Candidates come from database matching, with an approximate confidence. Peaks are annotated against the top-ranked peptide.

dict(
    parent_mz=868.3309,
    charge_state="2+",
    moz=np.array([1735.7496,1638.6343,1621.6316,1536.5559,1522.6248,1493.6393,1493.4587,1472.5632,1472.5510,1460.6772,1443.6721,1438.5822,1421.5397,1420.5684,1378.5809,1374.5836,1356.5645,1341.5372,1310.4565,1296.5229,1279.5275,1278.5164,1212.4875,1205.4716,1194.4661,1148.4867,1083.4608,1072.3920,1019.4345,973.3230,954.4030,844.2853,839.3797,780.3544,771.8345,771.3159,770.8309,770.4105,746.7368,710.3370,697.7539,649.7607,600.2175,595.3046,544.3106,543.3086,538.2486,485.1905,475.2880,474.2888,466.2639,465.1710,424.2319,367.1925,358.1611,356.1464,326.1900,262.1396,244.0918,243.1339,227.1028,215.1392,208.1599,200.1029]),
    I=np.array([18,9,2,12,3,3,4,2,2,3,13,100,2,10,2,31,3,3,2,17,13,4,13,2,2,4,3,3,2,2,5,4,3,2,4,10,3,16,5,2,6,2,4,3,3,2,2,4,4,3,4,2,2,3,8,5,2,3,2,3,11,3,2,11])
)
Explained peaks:
b2 200.1029
PEE internal 356.1464
y3-H3PO4 367.1925
y3 465.1710
y4-H3PO4 466.2639
PEEE internal 485.1905
y5-H3PO4 595.3046
PEEED internal 600.2175
y6-H3PO4 710.3370
y7-H3PO4 839.3797
y8-H3PO4 954.4030
y9-H3PO4 1083.4608
y10-H3PO4 1212.4875
y10 1310.4565
y11-H3PO4 1341.5372
y12-H3PO4 1438.5822
y12-CH4SO 1472.5632
y12 1536.5559
Candidates, best first:
1. AQPEEEDEDEVS[Phospho]M[Oxidation]K[Label:2H(4)]: very strong
Modified residues: phosphorylation on S12, oxidation on M13 and a SILAC label on K14
Calculated monoisotopic mass: 1734.6481 Da
Protein: FK506-binding protein 15 (FKBP15, Q5T1M5)
Organism: Homo sapiens
Precursor neutral mass: 1734.647 Da
Order taken from the database: A1-Q2, P3-E4, E5-V11, S12-K14

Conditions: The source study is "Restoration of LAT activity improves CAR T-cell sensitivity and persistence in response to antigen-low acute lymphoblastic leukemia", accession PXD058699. The sample was sourced from Homo sapiens. The digest was prepared with trypsin. Instrument: Q Exactive HF-X. The peak lists were processed by MaxQuant, which moves fragments of known charge to their 1+ m/z.